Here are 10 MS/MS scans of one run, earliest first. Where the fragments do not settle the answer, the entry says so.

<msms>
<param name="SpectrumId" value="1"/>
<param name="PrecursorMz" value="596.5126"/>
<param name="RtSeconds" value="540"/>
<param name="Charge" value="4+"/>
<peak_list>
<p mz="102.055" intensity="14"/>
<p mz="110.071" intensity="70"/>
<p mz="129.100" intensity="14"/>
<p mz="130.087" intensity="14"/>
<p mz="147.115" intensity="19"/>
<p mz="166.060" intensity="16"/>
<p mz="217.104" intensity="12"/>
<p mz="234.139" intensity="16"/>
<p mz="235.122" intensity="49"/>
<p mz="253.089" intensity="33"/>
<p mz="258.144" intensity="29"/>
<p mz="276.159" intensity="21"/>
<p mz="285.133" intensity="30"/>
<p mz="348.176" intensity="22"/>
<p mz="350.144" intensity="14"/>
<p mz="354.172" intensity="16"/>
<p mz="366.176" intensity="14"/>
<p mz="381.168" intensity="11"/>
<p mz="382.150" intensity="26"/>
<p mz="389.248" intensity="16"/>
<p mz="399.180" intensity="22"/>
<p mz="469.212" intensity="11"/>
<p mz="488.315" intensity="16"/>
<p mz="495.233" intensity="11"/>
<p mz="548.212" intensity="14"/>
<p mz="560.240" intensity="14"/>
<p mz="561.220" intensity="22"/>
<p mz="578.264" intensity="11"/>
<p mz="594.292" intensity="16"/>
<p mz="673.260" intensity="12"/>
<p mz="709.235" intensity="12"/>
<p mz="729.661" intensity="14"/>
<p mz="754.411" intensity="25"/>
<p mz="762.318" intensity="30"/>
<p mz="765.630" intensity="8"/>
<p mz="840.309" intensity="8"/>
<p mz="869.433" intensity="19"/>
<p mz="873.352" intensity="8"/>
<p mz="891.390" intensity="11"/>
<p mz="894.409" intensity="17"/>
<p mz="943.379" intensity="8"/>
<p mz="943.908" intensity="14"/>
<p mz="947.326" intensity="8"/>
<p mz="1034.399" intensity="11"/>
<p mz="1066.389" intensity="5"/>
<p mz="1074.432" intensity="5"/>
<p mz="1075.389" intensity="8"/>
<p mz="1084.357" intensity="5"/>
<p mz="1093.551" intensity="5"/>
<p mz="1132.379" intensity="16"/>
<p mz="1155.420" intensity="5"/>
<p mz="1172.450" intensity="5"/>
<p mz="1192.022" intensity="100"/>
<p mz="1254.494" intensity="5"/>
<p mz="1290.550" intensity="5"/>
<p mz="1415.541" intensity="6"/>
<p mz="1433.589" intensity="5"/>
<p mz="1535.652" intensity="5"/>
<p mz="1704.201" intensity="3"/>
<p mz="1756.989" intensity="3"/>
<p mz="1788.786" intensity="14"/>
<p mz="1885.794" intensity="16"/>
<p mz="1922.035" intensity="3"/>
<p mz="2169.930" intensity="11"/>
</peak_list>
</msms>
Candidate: VNFHPHDS[+79.9663]EEELDHEVIEK
Estimated probability: 0.90
Other candidates: none
Mass error: +2.0 ppm
Bonds covered: 8 of 18
Interpreted peaks: immonium E (102.055) | immonium H (110.071) | y1-NH3 (130.087) | y1 (147.115) | y2-H2O (258.144) | y2 (276.159) | y3 (389.248) | int(NFH) (399.180) | y4 (488.315) | b5-NH3 (578.264) | y6 (754.411) | y7 (869.433) | y15-H3PO4(2+) (894.409) | y15(2+) (943.379) | y9-H2O (1093.551) | parent(2+) (1192.022) | y15 (1885.794) | y17 (2169.930)

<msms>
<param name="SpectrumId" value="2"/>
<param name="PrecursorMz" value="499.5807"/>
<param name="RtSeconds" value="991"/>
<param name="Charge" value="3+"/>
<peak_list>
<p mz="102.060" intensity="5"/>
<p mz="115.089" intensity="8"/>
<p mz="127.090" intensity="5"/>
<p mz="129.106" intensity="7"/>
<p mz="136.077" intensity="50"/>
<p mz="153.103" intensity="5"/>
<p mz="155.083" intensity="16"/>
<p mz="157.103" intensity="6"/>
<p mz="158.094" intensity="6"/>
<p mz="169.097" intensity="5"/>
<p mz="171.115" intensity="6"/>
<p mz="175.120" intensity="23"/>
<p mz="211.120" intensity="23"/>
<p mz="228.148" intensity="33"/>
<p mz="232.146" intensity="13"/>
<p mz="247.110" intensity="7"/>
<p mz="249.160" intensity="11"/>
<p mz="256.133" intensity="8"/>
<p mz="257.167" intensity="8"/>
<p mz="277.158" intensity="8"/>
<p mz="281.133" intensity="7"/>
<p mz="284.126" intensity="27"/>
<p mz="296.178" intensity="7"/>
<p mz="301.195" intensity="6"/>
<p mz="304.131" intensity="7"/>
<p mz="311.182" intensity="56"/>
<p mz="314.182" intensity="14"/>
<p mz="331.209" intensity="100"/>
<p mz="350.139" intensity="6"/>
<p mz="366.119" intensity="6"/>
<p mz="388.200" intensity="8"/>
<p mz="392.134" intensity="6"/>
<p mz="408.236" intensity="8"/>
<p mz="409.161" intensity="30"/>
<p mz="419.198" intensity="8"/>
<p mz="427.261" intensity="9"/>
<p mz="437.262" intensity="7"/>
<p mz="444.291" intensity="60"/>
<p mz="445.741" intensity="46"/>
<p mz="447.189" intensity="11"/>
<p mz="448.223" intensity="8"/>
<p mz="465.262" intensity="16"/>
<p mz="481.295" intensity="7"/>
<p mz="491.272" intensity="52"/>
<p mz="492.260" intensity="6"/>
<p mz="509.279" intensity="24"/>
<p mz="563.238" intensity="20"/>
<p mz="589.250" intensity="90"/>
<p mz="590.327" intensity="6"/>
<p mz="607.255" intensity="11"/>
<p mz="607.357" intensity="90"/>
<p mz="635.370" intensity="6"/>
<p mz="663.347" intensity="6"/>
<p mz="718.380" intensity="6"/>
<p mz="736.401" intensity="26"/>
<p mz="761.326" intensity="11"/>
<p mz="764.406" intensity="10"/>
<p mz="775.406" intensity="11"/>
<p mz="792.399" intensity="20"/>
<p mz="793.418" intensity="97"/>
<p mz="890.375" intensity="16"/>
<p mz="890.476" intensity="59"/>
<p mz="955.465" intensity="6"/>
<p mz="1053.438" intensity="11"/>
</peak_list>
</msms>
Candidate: ART[+79.9663]PTPGEYLGVR
Estimated probability: 0.99
Other candidates: none
Mass error: +1.2 ppm
Bonds covered: 9 of 12
Interpreted peaks: immonium Y (136.077) | int(PG) (155.083) | y1-NH3 (158.094) | int(LG) (171.115) | y1 (175.120) | b2-NH3 (211.120) | b2 (228.148) | int(PGE) (284.126) | b5(2+) (304.131) | b3-H3PO4 (311.182) | y3-NH3 (314.182) | y3 (331.209) | b3-NH3 (392.134) | b4-H3PO4 (408.236) | b3 (409.161) | y4-NH3 (427.261) | y4 (444.291) | y8(2+) (445.741) | int(PGEY) (447.189) | b5-H3PO4 (509.279) | b5-H2O (589.250) | y5-NH3 (590.327) | b5 (607.255) | y5 (607.357) | b7-H3PO4 (663.347) | y6-H2O (718.380) | y6 (736.401) | b7 (761.326) | y7-H2O (775.406) | b8-H3PO4 (792.399) | y7 (793.418) | b8 (890.375) | y8 (890.476) | b9-H3PO4 (955.465) | b9 (1053.438)

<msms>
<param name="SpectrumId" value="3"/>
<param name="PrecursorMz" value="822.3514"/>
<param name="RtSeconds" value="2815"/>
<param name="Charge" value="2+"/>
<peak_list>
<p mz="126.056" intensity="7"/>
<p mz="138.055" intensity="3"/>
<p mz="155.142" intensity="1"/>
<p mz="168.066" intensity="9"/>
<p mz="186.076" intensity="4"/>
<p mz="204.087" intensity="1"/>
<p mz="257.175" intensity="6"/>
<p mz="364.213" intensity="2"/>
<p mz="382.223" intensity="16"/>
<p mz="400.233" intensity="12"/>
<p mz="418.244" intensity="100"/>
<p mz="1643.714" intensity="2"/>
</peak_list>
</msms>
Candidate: SNSVHES[+79.9663]TENLYAL
Estimated probability: 0.20
Other candidates: SNS[+79.9663]VHESTENLYAL - 0.15; S[+79.9663]NSVHESTENLYAL - 0.10; SNSVHEST[+79.9663]ENLYAL - 0.10
Positional isomers that this scan does not fully resolve.
Interpreted peaks (top candidate): nothing assigned

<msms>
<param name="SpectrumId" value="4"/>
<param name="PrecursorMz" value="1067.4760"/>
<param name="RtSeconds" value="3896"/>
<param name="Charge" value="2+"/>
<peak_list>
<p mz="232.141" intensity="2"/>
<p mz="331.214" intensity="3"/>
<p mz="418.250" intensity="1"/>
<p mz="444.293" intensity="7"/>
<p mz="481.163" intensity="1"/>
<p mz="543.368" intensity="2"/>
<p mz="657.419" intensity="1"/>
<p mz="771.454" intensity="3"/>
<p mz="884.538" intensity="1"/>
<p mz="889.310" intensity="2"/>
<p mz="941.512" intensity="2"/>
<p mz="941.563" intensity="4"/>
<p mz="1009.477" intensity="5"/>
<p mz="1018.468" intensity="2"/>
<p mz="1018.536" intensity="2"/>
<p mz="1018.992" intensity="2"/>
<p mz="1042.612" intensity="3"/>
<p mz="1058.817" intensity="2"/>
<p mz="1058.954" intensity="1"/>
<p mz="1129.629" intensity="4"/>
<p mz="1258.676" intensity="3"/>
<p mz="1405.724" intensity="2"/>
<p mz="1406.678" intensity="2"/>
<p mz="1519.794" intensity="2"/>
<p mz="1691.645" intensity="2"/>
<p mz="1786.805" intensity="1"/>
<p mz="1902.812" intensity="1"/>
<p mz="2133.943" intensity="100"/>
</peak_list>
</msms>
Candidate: GESS[+79.9663]SSGGFESTGLNNVIVGR
Estimated probability: 0.25
Other candidates: GESSS[+79.9663]SGGFESTGLNNVIVGR - 0.25; GESSSS[+79.9663]GGFESTGLNNVIVGR - 0.25; GES[+79.9663]SSSGGFESTGLNNVIVGR - 0.20
Positional isomers that this scan does not fully resolve.
Interpreted peaks (top candidate): y2 (232.141) | y3 (331.214) | y4 (444.293) | y5 (543.368) | y6 (657.419) | y7 (771.454) | y8 (884.538) | y9 (941.563) | parent-H3PO4(2+) (1018.468) | y10 (1042.612) | parent-NH3(2+) (1058.954) | y11 (1129.629) | y12 (1258.676) | y13 (1405.724) | y15 (1519.794) | b19 (1902.812) | parent (2133.943)

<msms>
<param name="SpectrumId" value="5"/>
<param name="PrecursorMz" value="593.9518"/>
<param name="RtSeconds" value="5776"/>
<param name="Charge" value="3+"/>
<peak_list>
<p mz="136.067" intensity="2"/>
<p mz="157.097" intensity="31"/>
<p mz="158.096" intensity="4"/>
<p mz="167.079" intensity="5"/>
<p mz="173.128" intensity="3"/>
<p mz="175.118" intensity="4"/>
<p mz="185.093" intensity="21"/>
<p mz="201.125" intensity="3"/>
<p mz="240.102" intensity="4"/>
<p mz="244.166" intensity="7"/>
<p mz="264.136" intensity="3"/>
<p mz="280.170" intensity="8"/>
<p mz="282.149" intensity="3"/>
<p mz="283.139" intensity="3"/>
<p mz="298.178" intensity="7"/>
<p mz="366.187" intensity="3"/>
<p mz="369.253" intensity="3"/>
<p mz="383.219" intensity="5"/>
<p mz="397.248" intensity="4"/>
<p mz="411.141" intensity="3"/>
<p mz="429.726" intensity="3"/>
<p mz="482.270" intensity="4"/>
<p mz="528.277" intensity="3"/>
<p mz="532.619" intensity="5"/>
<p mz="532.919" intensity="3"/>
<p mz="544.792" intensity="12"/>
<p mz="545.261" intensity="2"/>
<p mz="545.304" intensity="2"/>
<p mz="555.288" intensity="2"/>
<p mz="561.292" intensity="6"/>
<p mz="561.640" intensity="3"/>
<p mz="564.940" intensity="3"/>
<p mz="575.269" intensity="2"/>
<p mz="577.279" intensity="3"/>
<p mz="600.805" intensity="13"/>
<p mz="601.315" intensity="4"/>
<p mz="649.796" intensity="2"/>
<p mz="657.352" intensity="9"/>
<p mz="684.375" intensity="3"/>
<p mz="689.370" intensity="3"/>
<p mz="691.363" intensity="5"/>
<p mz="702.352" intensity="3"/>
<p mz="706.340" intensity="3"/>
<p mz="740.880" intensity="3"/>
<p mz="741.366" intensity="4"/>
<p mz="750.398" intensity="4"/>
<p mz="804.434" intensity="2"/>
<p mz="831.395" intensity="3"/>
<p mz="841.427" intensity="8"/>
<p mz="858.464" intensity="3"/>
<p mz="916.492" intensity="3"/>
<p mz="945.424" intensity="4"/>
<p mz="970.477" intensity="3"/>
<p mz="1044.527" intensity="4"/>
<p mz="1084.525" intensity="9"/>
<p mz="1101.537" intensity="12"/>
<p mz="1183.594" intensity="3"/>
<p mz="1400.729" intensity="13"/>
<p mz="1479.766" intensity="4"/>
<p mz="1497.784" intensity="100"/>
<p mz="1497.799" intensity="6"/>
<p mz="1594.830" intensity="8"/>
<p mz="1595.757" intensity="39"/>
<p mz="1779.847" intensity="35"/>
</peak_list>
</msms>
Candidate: SPPSIVNESSGQVS[+79.9663]RR
Estimated probability: 0.40
Other candidates: SPPSIVNES[+79.9663]SGQVSRR - 0.30; SPPSIVNESS[+79.9663]GQVSRR - 0.25
Positional isomers that this scan does not fully resolve.
Interpreted peaks (top candidate): a2 (157.097) | b2-H2O (167.079) | int(SI-CO) (173.128) | y1 (175.118) | b2 (185.093) | int(SI) (201.125) | b3-H2O (264.136) | b3 (282.149) | int(PSI) (298.178) | int(PSIV) (397.248) | y8-H3PO4(2+) (429.726) | b5 (482.270) | parent-H3PO4(3+) (561.292) | y15(3+) (564.940) | y11-H3PO4(2+) (600.805) | y11(2+) (649.796) | y12-H3PO4(2+) (657.352) | y12(2+) (706.340) | y8-H3PO4 (858.464) | y10-H3PO4 (1101.537) | y13-H3PO4 (1400.729) | y14-H3PO4 (1497.784) | y15-H3PO4 (1594.830) | y14 (1595.757) | parent (1779.847)

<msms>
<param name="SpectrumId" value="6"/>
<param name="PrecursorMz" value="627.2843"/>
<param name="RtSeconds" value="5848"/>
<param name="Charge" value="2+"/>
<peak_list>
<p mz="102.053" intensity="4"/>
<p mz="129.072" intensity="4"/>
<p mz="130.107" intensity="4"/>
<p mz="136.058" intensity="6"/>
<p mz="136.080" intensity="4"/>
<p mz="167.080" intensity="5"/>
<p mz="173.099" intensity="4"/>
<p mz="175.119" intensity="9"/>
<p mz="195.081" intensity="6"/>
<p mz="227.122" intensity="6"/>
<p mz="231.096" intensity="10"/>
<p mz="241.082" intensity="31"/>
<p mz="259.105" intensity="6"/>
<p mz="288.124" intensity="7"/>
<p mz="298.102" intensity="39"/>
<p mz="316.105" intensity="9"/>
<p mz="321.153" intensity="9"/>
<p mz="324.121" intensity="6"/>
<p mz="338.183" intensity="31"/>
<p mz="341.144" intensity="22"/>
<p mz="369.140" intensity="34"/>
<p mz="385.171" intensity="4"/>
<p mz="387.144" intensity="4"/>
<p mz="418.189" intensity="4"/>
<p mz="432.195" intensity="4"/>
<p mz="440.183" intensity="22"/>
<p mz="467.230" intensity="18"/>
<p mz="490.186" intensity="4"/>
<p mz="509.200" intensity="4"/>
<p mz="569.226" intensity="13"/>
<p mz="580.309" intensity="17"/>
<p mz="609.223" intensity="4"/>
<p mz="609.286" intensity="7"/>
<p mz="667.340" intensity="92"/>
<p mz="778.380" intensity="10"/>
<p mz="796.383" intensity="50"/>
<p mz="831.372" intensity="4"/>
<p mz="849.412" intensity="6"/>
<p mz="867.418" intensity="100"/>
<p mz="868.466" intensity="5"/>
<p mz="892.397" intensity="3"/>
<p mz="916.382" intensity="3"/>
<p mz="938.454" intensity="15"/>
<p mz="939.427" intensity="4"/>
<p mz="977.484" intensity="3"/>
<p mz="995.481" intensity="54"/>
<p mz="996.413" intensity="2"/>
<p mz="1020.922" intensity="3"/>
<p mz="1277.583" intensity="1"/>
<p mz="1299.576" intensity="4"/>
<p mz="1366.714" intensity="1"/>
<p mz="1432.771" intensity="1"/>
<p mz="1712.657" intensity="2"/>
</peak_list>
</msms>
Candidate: EEGAAESLEYR
Estimated probability: 0.99
Other candidates: none
Mass error: -2.5 ppm
Bonds covered: 9 of 10
Interpreted peaks: y1 (175.119) | a2 (231.096) | b2-H2O (241.082) | a3 (288.124) | b3-H2O (298.102) | y2-NH3 (321.153) | y2 (338.183) | b4-H2O (369.140) | b4 (387.144) | b5-H2O (440.183) | y3 (467.230) | b6-H2O (569.226) | y4 (580.309) | y5 (667.340) | y6-H2O (778.380) | y6 (796.383) | y7-H2O (849.412) | y7 (867.418) | b9 (916.382) | y8 (938.454) | y9-H2O (977.484) | y9 (995.481)

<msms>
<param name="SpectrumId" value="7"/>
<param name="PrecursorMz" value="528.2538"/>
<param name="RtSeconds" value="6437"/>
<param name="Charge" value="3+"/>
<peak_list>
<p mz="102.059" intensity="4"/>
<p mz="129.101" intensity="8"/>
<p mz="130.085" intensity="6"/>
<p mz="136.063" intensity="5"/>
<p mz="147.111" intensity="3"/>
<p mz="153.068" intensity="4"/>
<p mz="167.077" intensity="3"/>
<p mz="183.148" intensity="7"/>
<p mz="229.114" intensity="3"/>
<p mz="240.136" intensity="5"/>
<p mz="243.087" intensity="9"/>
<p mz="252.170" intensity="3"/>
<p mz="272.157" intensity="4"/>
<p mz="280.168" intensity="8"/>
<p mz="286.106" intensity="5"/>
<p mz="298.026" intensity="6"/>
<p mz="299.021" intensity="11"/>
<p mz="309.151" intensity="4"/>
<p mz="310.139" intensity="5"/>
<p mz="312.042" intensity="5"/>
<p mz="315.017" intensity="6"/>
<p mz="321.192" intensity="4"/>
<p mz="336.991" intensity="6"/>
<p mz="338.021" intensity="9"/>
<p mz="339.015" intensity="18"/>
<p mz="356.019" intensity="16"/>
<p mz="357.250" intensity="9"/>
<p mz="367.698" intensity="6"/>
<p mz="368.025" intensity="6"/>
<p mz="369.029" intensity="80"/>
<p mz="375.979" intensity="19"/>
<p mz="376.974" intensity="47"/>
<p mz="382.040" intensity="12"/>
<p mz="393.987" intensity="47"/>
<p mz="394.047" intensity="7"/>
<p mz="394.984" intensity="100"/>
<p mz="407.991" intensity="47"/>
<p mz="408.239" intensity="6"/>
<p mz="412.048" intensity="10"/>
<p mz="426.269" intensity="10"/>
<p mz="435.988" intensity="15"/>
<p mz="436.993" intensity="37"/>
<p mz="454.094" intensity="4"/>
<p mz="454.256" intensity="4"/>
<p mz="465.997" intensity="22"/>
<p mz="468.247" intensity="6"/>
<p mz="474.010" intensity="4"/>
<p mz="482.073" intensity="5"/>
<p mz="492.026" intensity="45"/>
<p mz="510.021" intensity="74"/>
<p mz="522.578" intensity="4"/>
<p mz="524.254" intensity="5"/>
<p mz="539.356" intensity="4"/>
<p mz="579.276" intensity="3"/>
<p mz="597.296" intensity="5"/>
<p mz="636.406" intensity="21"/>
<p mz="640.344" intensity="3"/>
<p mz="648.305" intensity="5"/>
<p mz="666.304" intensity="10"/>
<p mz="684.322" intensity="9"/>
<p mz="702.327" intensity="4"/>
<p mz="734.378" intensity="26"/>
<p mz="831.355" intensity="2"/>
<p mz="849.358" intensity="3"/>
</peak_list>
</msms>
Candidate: EKVEESM[+15.9949]PLS[+79.9663]PLK
Estimated probability: 0.90
Other candidates: none
Mass error: +2.2 ppm
Bonds covered: 5 of 12
Interpreted peaks: y1-H2O (129.101) | y1-NH3 (130.085) | y1 (147.111) | b2-H2O (240.136) | y3 (357.250) | y6(2+) (367.698) | y4-H3PO4 (426.269) | b4-H2O (468.247) | parent-NH3(3+) (522.578) | y4 (524.254) | y5-H3PO4 (539.356) | b5-H2O (597.296) | y6-H3PO4 (636.406) | b6-H2O (684.322) | b6 (702.327) | y6 (734.378) | b7-H2O (831.355) | b7 (849.358)

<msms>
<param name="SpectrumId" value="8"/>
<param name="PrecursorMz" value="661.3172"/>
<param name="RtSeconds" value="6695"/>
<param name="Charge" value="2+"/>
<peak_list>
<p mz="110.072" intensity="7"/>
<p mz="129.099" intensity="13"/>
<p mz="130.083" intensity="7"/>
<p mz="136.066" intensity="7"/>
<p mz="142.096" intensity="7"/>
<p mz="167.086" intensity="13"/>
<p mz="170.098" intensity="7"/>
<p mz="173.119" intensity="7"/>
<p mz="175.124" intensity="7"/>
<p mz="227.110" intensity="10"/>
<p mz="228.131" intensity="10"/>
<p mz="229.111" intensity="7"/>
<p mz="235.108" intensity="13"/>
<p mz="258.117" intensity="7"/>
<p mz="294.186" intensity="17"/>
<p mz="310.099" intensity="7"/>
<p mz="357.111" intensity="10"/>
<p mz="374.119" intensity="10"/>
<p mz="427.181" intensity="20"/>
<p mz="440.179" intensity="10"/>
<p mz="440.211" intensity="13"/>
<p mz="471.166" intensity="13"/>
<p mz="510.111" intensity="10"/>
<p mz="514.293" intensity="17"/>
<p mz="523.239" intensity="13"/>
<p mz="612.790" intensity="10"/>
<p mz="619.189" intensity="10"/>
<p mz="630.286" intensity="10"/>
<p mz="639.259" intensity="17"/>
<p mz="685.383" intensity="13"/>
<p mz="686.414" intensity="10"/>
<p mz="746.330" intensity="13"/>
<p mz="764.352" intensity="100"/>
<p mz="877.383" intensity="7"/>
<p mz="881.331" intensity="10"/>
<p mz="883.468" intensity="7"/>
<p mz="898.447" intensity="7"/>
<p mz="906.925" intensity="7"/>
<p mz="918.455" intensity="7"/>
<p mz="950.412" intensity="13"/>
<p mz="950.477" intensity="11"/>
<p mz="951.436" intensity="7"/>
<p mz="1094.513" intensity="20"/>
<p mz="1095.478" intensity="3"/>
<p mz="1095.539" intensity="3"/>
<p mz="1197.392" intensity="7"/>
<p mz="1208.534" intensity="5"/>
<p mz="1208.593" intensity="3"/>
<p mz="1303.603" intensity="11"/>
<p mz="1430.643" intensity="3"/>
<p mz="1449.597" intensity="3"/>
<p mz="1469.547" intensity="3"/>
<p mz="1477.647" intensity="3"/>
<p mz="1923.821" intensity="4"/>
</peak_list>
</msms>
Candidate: INGSSVPEEDFK
Estimated probability: 0.90
Other candidates: none
Mass error: +0.1 ppm
Bonds covered: 4 of 11
Interpreted peaks: b2 (228.131) | y2 (294.186) | y6-H2O (746.330) | y6 (764.352) | y10 (1094.513) | y11 (1208.534)

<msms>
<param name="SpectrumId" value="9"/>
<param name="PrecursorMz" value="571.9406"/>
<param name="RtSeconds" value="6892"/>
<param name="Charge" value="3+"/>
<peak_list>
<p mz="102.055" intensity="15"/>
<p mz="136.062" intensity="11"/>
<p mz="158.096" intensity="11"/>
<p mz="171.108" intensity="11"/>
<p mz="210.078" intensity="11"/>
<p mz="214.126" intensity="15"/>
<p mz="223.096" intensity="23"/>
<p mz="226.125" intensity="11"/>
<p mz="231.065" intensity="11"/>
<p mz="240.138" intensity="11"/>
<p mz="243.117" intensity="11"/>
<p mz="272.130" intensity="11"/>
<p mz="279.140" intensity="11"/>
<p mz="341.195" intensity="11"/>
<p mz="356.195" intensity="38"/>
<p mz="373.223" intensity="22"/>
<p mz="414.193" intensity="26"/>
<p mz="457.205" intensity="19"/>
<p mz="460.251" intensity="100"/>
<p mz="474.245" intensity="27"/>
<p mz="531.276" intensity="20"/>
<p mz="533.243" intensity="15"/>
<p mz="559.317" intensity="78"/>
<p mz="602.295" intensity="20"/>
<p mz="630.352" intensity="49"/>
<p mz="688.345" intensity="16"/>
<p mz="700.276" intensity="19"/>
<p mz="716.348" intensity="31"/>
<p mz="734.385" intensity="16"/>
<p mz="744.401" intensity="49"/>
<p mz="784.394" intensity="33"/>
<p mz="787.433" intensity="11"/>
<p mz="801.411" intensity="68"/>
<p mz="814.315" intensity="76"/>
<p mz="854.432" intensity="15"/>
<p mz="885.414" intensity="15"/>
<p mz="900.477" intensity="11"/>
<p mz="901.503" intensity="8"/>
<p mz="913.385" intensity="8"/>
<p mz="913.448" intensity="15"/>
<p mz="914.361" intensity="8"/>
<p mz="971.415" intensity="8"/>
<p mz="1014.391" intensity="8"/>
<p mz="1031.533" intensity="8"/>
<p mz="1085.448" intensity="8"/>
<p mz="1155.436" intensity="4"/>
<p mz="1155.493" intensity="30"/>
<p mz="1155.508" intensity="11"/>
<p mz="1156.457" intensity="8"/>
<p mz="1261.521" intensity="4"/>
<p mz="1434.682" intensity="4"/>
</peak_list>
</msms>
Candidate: TRS[+79.9663]FGANVGNAVSPTR
Estimated probability: 0.75
Other candidates: T[+79.9663]RSFGANVGNAVSPTR - 0.25
Positional isomers that this scan does not fully resolve.
Interpreted peaks (top candidate): y3-NH3 (356.195) | y3 (373.223) | b8(2+) (457.205) | y4 (460.251) | b4-H3PO4 (474.245) | b5-H3PO4 (531.276) | y5 (559.317) | b6-H3PO4 (602.295) | y6 (630.352) | b6 (700.276) | b7-H3PO4 (716.348) | y7 (744.401) | y8-NH3 (784.394) | y8 (801.411) | b7 (814.315) | y9 (900.477) | b8 (913.385) | b11 (1155.493)

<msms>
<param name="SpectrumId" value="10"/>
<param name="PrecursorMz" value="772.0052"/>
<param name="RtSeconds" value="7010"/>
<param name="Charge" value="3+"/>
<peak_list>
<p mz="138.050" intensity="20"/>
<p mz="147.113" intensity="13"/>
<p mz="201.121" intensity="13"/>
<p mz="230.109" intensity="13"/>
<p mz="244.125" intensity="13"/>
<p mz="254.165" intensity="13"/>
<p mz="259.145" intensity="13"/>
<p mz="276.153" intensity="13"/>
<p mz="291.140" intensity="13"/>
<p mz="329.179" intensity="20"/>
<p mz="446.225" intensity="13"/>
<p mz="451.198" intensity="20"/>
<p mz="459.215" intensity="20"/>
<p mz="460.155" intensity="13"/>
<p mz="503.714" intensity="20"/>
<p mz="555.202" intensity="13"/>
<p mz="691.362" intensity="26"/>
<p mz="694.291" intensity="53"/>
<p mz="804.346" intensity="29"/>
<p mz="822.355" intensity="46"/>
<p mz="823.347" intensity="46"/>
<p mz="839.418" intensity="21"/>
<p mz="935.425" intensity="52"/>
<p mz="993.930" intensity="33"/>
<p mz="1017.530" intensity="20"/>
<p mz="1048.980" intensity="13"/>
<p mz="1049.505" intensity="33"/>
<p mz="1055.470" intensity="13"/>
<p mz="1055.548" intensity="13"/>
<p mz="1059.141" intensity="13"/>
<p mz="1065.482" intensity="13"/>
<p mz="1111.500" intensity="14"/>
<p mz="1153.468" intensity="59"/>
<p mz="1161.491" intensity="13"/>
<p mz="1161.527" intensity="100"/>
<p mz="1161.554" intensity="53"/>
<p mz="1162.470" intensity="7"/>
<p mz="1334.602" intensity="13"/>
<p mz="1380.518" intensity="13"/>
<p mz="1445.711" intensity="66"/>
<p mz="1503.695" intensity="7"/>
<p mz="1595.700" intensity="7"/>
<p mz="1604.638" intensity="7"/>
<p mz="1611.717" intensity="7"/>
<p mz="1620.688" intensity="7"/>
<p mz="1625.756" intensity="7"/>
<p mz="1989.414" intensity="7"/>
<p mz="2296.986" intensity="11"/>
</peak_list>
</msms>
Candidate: SLQPTQS[+79.9663]TTEPEIQSDESEK
Estimated probability: 0.35
Other candidates: SLQPT[+79.9663]QSTTEPEIQSDESEK - 0.20; SLQPTQST[+79.9663]TEPEIQSDESEK - 0.15; SLQPTQSTT[+79.9663]EPEIQSDESEK - 0.15
Positional isomers that this scan does not fully resolve.
Interpreted peaks (top candidate): y1 (147.113) | b2 (201.121) | y2 (276.153) | b3 (329.179) | y8-H2O(2+) (459.215) | y6 (694.291) | y7-H2O (804.346) | b7 (822.355) | y8 (935.425) | b10 (1153.468) | y10 (1161.527) | b14 (1620.688)

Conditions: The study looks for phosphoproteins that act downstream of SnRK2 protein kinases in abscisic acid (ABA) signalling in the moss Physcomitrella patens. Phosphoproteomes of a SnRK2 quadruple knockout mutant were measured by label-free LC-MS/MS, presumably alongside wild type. Phosphopeptide analysis by LC-MS/MS on a TripleTOF 5600; identification with Mascot and label-free quantification with Skyline. Sample details: organism: Physcomitrella patens. Enzyme: trypsin. Data were collected on TripleTOF 5600.